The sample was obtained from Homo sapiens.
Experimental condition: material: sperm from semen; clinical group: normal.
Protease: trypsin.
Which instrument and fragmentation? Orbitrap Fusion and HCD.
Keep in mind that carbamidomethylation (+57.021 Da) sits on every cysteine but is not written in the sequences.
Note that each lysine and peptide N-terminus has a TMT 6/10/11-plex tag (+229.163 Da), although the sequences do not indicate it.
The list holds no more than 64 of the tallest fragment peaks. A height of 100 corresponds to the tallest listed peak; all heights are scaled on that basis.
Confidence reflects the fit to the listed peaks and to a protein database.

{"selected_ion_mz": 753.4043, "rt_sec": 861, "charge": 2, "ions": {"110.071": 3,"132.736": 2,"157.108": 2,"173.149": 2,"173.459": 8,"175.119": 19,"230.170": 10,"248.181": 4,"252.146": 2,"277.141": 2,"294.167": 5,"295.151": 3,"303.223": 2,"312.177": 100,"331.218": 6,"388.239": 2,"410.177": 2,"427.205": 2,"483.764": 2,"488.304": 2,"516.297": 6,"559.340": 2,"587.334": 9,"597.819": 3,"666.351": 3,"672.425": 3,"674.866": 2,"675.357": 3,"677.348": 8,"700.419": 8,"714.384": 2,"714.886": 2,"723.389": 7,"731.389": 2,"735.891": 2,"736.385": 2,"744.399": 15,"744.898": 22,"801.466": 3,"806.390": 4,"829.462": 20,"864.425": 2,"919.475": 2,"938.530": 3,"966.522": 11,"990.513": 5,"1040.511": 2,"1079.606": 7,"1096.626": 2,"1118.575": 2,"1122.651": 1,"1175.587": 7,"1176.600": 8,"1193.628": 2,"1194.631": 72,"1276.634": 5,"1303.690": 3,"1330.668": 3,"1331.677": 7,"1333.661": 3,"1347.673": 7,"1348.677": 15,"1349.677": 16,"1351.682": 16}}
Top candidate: TGQALEHLDHR (high)
Chemical formula: C61[13C]4H105N20[15N]O20
Monoisotopic mass: 1504.7949 Da
Precursor mass error: -0.6 ppm
Bond coverage: 10 of 10
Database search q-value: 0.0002
Source protein: Outer dynein arm-docking complex subunit 3 (ODAD3, A5D8V7)
Residues: 146-156
Protein's organism: Homo sapiens
Stretches of unproven order: none
Marked peaks:
y1	175.119
y2	312.177
y3	427.205
y5	677.348
y6	806.390
y7	919.475
y8	990.513
y9	1118.575
y10	1175.587
b1	331.218
b2	388.239
b3	516.297
b4	587.334
b5	700.419
b6	829.462
b7	966.522
b7++	483.764
b8	1079.606
b9	1194.631
b9++	597.819
b10++	666.351
y1-H2O	157.108
y2-H2O	294.167
y2-NH3	295.151
y3-NH3	410.177
a1	303.223
a3	488.304
a4	559.340
a5	672.425
a6	801.466
a7	938.530
prec-H2O++	744.399
prec-NH3++	744.898
imm(H)	110.071
tag ion	230.170
y10 isotope	1176.600